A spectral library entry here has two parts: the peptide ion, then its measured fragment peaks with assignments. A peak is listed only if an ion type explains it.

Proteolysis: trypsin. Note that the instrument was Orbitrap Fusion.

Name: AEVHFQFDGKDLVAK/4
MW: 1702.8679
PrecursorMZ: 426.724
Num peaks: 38
147.112 44 y1
173.091 72 a2
186.123 15 internal-GK
200.139 11 y2-H2O
201.086 26 b2
201.123 36 y2-NH3
209.139 10 internal-VH-CO
218.149 49 y2
229.118 14 internal-EV
237.134 47 internal-VH
276.133 20 internal-FQ
285.134 16 internal-HF
301.152 9 internal-DGK
317.218 21 y3
328.186 10 internal-DLV
348.166 20 internal-EVH-H2O
365.726 100 y7++
366.177 14 internal-EVH
384.203 11 internal-VHF
423.238 13 y8++
430.303 21 y4
437.214 11 b4
468.914 74 y12+++
496.774 15 y9++
501.937 34 y13+++
512.262 16 internal-VHFQ
544.951 8 y14+++
545.329 56 y5
551.797 11 y10-H2O++
552.293 18 y10-NH3++
634.337 54 y11++
637.796 10 b11++
694.350 9 y12-NH3++
702.868 25 y12++
712.342 13 b6
730.446 27 y7
845.472 19 y8
992.537 24 y9
ID confidence: 99%